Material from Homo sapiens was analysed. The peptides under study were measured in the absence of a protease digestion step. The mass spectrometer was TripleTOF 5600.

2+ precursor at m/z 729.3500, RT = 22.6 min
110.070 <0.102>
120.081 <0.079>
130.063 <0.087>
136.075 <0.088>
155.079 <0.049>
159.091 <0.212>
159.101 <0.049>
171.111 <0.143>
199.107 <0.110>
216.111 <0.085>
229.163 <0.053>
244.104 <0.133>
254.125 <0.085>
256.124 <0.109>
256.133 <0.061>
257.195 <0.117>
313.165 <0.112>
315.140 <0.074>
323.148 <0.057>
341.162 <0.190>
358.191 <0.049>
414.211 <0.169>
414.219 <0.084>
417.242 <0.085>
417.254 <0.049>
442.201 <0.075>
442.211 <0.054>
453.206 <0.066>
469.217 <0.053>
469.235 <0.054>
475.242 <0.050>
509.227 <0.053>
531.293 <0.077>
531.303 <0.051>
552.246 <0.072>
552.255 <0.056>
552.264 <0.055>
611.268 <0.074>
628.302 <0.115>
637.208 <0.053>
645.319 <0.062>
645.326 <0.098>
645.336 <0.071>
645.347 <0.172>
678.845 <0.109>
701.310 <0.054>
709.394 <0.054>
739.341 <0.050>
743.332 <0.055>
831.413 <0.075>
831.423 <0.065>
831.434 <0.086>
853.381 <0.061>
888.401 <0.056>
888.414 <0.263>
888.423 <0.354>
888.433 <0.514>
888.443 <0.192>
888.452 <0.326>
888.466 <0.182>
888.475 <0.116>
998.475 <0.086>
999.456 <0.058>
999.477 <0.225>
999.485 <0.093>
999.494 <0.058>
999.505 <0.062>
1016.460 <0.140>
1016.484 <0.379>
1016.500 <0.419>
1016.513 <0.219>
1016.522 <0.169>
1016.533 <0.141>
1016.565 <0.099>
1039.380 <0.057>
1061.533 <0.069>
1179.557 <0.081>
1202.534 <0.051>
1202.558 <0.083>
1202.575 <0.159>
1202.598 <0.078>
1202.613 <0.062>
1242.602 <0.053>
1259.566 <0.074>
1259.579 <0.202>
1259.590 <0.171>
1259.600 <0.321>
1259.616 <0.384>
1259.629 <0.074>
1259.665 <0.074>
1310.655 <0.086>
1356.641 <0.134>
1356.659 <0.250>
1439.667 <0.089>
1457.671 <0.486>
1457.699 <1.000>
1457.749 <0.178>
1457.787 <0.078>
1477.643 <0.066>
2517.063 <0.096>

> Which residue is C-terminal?
That is glutamate (E).

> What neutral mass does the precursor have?
The neutral mass is 1456.685 Da, from (m/z − 1.00728) × 2.

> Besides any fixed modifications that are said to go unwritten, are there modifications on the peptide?
No, none.

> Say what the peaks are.
159.091 W immonium
171.111 a2
199.107 b2
256.133 b3
341.162 internal PGW
414.211 a4
417.242 y3
442.211 b4
469.217 internal PGWQ
531.293 y4
552.255 b5-H2O
628.302 y5-NH3
645.336 y5
678.845 y11++
831.413 y6
888.433 y7
998.475 y8-H2O
999.456 y8-NH3
999.485 y8-H2O isotope
1016.484 y8
1179.557 b10-H2O
1202.575 y9
1242.602 y10-NH3
1259.590 y10
1310.655 b11
1356.641 y11
1457.699 parent

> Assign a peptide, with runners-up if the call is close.
TPGWQGWNNRIE
Chance of being right: 0.99